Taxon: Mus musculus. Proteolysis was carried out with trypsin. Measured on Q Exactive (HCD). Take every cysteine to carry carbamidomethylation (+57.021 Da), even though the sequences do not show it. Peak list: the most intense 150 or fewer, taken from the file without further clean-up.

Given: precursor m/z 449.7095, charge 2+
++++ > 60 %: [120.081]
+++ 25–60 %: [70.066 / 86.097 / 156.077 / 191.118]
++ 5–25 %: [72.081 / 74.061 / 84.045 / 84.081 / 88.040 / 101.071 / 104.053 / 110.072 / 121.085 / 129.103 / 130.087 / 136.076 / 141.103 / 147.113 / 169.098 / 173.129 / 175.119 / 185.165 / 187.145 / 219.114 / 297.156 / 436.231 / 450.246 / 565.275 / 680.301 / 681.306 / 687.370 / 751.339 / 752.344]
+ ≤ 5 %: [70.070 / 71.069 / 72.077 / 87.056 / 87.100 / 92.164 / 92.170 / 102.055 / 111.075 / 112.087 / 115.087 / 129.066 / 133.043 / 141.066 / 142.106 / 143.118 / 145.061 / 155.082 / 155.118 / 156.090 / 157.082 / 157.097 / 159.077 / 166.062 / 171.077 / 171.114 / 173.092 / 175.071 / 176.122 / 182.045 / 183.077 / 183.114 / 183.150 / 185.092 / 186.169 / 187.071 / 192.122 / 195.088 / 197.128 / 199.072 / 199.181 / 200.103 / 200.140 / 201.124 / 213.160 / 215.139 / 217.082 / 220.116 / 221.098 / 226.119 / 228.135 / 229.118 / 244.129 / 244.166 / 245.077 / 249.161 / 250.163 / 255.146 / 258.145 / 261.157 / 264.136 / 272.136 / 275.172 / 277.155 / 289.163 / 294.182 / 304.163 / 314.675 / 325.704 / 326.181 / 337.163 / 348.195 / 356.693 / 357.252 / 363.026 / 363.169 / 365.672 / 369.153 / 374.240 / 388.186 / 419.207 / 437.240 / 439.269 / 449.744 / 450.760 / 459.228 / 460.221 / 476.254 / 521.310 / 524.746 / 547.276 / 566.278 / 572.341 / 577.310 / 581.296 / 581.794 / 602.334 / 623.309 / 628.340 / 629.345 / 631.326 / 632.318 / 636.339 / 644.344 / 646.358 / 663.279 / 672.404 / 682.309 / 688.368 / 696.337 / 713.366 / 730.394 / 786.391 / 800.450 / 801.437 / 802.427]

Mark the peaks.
{"175.119": "y1", "289.163": "y2", "436.231": "y3", "565.275": "y4", "680.301": "y5", "751.339": "y6", "219.114": "b2", "272.136": "y2-NH3", "419.207": "y3-NH3", "663.279": "y5-NH3", "191.118": "a2", "84.045": "imm. E-H2O", "87.056": "imm. N", "88.040": "imm. D", "102.055": "imm. E", "112.087": "imm. R-NH3", "120.081": "imm. F", "121.085": "imm. F M+1", "176.122": "y1 M+1", "192.122": "a2 M+1", "220.116": "b2 M+1", "566.278": "y4 M+1", "681.306": "y5 M+1", "682.309": "y5 M+2", "752.344": "y6 M+1"}

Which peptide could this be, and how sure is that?
FADEFNR
Assignment confidence: very strong, 99%
Probably mixed in: VLDSGAPIK [z=2] - y1 147.113, b2 213.160, y3 357.252, y6 572.341, y7 687.370, y8 800.450